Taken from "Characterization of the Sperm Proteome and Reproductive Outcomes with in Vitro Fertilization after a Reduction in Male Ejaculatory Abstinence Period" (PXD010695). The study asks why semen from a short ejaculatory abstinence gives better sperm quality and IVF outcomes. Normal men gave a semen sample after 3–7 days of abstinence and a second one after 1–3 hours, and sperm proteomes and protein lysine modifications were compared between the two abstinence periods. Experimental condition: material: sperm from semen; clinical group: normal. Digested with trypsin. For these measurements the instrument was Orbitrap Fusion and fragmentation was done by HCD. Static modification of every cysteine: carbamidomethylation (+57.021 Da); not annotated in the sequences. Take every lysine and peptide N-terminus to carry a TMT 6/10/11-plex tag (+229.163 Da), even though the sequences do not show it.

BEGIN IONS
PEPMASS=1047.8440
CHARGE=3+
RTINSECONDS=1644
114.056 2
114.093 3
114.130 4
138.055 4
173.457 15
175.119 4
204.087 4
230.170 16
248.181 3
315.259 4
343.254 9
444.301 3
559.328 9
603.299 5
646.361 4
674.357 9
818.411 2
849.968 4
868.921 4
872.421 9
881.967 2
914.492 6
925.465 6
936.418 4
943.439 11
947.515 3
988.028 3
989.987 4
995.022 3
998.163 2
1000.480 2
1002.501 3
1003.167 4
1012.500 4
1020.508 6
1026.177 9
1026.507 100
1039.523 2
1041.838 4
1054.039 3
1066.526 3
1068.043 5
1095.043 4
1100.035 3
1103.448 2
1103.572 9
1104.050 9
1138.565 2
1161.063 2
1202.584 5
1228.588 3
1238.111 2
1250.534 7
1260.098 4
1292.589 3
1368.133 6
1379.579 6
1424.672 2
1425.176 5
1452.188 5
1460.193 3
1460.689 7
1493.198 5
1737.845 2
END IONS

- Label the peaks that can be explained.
  175.119 is y1, 603.299 is y4, 943.439 is y7, 1250.534 is y9, 1379.579 is y10, 868.921 is y11 2+, 925.465 is y12 2+, 989.987 is y13 2+, 1039.523 is y14 2+, 1161.063 is y16 2+, 343.254 is b1, 444.301 is b2, 559.328 is b3, 674.357 is b4, 936.418 is b6, 1292.589 is b9, 881.967 is b11 2+, 1100.035 is b14 2+, 1095.043 is y15-NH3 2+, 872.421 is b6-CH4SO, 1000.480 is b7-CH4SO, 1228.588 is b9-CH4SO, 315.259 is a1, 646.361 is a4, 1026.507 is precursor-CH4SO 3+, 1041.838 is precursor-H2O 3+, 230.170 is intact tag

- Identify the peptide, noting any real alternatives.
  ITDDM[Oxidation]DQVELKEFCPNEQNWR
Estimated probability: 99%

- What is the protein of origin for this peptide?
  DnaJ homolog subfamily A member 4 (DNAJA4, Q8WW22), residues 355 to 375.

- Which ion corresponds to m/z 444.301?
  That's b2 at m/z 444.301, in other words the first 2 residues (IT), charge 1+.